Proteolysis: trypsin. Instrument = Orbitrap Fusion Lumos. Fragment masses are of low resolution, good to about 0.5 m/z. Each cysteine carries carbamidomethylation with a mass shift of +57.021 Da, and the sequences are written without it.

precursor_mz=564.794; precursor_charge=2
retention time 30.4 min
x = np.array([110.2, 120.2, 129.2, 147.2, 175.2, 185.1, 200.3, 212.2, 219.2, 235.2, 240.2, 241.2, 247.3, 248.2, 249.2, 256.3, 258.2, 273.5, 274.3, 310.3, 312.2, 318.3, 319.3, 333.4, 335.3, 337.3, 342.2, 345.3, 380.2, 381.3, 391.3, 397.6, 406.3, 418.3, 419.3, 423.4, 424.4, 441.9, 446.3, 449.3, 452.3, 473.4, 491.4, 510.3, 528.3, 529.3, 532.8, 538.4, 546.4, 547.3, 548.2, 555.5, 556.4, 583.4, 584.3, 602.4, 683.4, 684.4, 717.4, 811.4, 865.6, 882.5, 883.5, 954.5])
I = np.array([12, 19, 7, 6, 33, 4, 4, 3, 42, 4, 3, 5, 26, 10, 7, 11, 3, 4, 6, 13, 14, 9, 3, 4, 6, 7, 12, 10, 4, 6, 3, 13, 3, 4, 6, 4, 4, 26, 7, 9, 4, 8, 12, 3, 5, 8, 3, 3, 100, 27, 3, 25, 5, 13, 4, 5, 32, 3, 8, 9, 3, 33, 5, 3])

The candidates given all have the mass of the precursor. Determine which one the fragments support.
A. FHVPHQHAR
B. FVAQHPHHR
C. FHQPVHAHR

B, namely FVAQHPHHR. Looking at matched b and y ions, we get 7 for A, 17 for B and 6 for C.

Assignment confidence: 0.99
Peak annotations: 110.2 (Imm-H) | 175.2 (y1) | 219.2 (a2) | 247.3 (b2) | 312.2 (y2) | 318.3 (b3) | 342.2 (y5++) | 406.3 (y6++) | 418.3 (a4) | 441.9 (y7++) | 446.3 (b4) | 449.3 (y3) | 491.4 (y8++) | 529.3 (y4-NH3) | 546.4 (y4) | 547.3 (y4 13C) | 583.4 (b5) | 584.3 (b5 13C) | 683.4 (y5) | 684.4 (y5 13C) | 811.4 (y6) | 865.6 (y7-NH3) | 882.5 (y7) | 883.5 (y7 13C) | 954.5 (b8)